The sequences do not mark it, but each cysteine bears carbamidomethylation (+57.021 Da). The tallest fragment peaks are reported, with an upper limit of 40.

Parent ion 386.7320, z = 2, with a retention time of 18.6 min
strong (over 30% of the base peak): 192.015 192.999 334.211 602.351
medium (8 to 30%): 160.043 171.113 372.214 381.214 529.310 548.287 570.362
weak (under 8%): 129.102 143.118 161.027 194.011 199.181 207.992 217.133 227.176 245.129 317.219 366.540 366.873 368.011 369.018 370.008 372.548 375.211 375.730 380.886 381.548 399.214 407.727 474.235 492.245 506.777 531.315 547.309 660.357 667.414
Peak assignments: 317.219 -> y3; 531.315 -> y5; 602.351 -> y6; 171.113 -> b2; 129.102 -> y1-H2O; 143.118 -> a2
Match: AVADVIGK, low, 45%; something unlisted, low, 55%

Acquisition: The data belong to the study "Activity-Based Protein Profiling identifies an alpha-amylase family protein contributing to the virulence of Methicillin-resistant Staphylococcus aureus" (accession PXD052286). Species of origin: Staphylococcus aureus. Activity-based protein profiling was used to find active retaining glycosidases in methicillin-resistant Staphylococcus aureus as possible drug targets. Live USA300 JE2 cells were labelled with a cocktail of three biotinylated glycosidase probes or with DMSO vehicle, in three biological replicates, and the probe-bound proteins were enriched on streptavidin and identified by LC-MS/MS. Candidate enzymes were then tested by CRISPRi silencing for growth, biofilm formation and virulence. Conditions of this sample: strain: USA300 JE2; material: cells; medium: tryptic soy agar with 100 mM MgCl2; time: 24 h growth; extract: streptavidin enrichment of probe-labelled proteins. Enzyme: trypsin. The instrument in this experiment was LTQ Orbitrap; ions were fragmented by CID.